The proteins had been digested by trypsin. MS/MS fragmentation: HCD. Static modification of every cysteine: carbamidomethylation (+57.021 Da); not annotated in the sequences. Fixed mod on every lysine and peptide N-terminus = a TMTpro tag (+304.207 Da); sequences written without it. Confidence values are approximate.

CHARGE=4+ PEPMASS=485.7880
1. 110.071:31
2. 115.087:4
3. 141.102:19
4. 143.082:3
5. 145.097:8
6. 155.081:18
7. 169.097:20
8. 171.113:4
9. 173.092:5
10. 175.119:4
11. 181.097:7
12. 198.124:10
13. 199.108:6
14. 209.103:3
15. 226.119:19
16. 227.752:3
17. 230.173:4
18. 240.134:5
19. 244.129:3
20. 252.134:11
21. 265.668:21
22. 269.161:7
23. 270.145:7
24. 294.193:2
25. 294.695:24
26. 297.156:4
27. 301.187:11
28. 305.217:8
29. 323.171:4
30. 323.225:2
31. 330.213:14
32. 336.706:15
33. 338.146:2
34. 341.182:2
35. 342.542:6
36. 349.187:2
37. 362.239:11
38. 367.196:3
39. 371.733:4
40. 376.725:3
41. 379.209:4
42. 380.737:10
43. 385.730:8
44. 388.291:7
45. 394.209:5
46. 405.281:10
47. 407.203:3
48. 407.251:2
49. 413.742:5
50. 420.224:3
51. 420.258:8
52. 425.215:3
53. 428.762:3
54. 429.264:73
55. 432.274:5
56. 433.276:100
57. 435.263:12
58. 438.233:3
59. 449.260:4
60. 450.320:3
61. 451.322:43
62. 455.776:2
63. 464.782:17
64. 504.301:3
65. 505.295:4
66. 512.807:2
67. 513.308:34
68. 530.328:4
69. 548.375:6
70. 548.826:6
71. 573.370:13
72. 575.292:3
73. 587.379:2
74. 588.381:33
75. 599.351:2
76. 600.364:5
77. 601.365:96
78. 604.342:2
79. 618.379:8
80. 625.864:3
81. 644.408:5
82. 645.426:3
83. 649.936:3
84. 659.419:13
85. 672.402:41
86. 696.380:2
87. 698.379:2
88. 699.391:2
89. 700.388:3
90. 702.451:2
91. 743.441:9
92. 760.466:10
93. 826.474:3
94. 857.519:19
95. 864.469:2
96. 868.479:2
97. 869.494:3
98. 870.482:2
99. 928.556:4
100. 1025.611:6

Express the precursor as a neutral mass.
Result 1939.123 Da; calc: (m/z − 1.00728) × 4.

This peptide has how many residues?
15 residues in total.

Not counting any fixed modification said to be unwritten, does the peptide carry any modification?
No, none.

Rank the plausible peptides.
GAPAAATAPAPTAHK
Confidence: very high

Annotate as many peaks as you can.
110.07 immonium H; 115.09 internal-AA-CO; 141.10 internal-AP-CO; 143.08 internal-AA; 145.10 internal-AT-CO; 155.08 internal-AT-H2O; 169.10 internal-AP; 171.11 internal-PT-CO; 173.09 internal-AT; 181.10 internal-PT-H2O; 199.11 internal-PT; 209.10 internal-AH; 226.12 internal-AAT-H2O; 240.13 internal-APA; 244.13 internal-AAT; 252.13 internal-TAP-H2O; 270.15 internal-TAP; 294.70 y2++; 305.22 intact tag; 330.21 y3++; 341.18 internal-ATAP; 342.54 y7+++; 362.24 b1; 371.73 y4-H2O++; 380.74 y4++; 405.28 a2; 407.20 internal-PTAH; 420.26 y5-H2O++; 429.26 y5++; 433.28 b2; 438.23 internal-PAPTA; 451.32 y1; 455.78 y6-H2O++; 464.78 y6++; 504.30 y7-H2O++; 513.31 y7++; 530.33 b3; 548.83 y8++; 573.37 a4; 575.29 internal-PAPTAH; 588.38 y2; 599.35 y9++; 601.37 b4; 625.86 y10-H2O++; 644.41 a5; 659.42 y3; 672.40 b5; 743.44 b6; 760.47 y4; 826.47 b7-H2O; 857.52 y5; 928.56 y6; 1025.61 y7

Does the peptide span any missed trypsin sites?
The peptide contains none.

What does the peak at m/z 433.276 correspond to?
The peak at m/z 433.276 is b2: the first 2 residues (GA), charge 1+.

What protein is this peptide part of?
Histone H1.10 (H1-10, Q92522), residues 129 to 143.

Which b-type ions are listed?
b1, b2, b3, b4, b5 and b6.